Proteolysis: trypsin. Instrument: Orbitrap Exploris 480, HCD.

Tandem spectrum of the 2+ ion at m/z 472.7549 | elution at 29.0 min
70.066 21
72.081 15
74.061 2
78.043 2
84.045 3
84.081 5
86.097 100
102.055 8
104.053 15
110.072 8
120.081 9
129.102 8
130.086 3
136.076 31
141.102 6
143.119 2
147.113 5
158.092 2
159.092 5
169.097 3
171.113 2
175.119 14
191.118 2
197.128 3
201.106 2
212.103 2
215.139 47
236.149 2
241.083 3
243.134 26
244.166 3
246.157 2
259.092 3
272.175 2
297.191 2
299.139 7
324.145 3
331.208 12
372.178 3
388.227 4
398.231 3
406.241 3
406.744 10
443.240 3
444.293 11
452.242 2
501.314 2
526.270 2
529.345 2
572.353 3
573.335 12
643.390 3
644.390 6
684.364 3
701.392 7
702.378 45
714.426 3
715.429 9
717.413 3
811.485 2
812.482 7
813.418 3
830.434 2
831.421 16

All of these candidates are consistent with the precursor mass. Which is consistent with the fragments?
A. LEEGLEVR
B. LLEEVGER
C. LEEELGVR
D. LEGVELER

C fits best. b and y ions matched to peaks: 6 for A, 2 for B, 8 for C and 4 for D.

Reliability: very high, 99%
Assigned peaks: Imm-V = 72.081, Imm-E-H2O = 84.045, Imm-L/I = 86.097, Imm-E = 102.055, internal LG-CO = 143.119, y1-NH3 = 158.092, internal LG = 171.113, y1 = 175.119, a2 = 215.139, internal EE-H2O = 241.083, b2 = 243.134, internal EE = 259.092, y3 = 331.208, b3 = 372.178, y4 = 444.293, y5 = 573.335, y6-H2O = 684.364, y6 = 702.378, y7-H2O = 813.418, y7 = 831.421